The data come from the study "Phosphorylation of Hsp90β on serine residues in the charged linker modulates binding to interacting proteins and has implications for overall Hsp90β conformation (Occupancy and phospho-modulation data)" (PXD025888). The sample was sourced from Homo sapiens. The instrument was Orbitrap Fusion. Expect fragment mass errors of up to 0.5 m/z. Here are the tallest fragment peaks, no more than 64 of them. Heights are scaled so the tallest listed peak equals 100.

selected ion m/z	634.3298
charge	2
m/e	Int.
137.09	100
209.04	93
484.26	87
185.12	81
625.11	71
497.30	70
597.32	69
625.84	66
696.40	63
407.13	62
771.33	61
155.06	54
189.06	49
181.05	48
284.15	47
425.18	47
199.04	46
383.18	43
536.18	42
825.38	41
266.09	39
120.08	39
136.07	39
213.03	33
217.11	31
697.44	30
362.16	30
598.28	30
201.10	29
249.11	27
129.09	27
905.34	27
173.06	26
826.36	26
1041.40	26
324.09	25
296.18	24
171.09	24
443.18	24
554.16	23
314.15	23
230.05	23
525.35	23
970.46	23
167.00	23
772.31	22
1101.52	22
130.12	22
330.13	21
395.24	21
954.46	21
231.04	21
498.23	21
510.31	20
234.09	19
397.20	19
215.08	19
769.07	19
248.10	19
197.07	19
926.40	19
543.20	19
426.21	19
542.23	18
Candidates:
1) EPDTEVITVEK(+8.01)	near certain
Error: +1.2 ppm
Matched intensity: 44%
Source protein: Bcl-2-like protein 13 (BCL2L13, Q9BXK5)
Species: Homo sapiens
Observed mass: 1266.645 Da
Ion assignments: 137.09 is y1-H2O+, 155.06 is y1+, 199.04 is a2+, 209.04 is b2-H2O+, 284.15 is y2+, 314.15 is a3+, 324.09 is b3-H2O+, 383.18 is y3+, 425.18 is b4-H2O+, 426.21 is b4-H2O+ iso1, 443.18 is b4+, 484.26 is y4+, 554.16 is b5-H2O+, 597.32 is y5+, 598.28 is y5+ iso1, 625.11 is precursor-H2O++, 696.40 is y6+, 697.44 is y6+ iso1, 825.38 is y7+, 826.36 is y7+ iso1, 926.40 is y8+, 1041.40 is y9+